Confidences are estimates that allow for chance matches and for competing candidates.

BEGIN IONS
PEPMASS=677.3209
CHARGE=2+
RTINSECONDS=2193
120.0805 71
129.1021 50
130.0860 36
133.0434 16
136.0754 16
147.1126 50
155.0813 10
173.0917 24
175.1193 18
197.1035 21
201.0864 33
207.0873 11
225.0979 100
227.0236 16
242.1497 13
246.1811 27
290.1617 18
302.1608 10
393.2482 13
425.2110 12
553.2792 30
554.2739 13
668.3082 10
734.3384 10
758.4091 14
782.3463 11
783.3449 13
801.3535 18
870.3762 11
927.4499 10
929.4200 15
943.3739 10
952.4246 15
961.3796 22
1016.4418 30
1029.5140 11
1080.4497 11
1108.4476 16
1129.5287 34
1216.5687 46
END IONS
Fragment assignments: 225.0979 b2 | 120.0805 Imm-F | 129.1021 y1-H2O | 147.1126 y1 | 1216.5687 y10 | 130.0860 y1-NH3 | 1129.5287 y9 | 1016.4418 y8 | 553.2792 y4 | 246.1811 y2 | 961.3796 b8 | 197.1035 a2 | 801.3535 b7 | 133.0434 Imm-C(cam) | 1108.4476 b9 | 929.4200 y7 | 393.2482 y3 | 554.2739 b5-H2O | 783.3449 b7-H2O | 425.2110 b4 | 207.0873 b2-H2O | 782.3463 y6 | 1080.4497 a9 | 943.3739 b8-H2O | 668.3082 y5
Ranked matches:
- HSLSFNDC[Carbamidomethyl]FVK [0.90]
Modified residues: carbamidomethylation on C8; Chemical formula: C60H88N16O18S; Mass error: +6.6 ppm; Backbone bonds with an ion: 10 of 10; Observed mass: 1352.627 Da; Stretches of unproven order: none

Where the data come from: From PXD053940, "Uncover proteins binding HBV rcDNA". The origin of the sample is Homo sapiens. Experimental condition: strain: HepG2-NTCP-K7; material: cell extract; time: 5 min; extract: streptavidin bead pull-down, urea elution. Proteins were proteolysed with trypsin. Peptides were fragmented with HCD and the spectra were recorded on Orbitrap Exploris 480.